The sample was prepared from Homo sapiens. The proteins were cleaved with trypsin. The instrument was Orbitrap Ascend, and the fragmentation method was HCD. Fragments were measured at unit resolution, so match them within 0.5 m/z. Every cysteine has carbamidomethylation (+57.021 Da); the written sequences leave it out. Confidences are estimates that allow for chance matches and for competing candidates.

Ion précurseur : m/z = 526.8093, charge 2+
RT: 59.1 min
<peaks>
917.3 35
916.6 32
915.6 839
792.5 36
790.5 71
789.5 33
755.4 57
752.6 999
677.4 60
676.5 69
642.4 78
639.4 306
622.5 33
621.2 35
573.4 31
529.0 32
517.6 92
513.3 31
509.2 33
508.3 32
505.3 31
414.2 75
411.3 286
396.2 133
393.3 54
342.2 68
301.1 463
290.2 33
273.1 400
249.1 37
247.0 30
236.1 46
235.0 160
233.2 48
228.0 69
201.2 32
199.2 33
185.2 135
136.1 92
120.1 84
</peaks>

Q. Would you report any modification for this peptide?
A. Yes, it bears a heavy SILAC label on R8.

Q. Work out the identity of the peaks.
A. y1 (185.2), y3 (411.3), y5 (639.4), y6 (752.6), y7 (915.6), b2 (301.1), b3 (414.2), b5 (642.4), b6 (755.4), y3-H2O (393.3), y4-H2O (508.3), b3-H2O (396.2), a2 (273.1), parent-H2O 2+ (517.6), immonium Y (136.1), y7 13C (916.6)

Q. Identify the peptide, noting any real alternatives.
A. HYILDLLR(+10) - secure, 99%

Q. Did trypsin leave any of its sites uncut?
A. None present.

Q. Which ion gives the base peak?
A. m/z 752.6 is due to y6, that is, the last 6 residues (ILDLLR), charge 1+.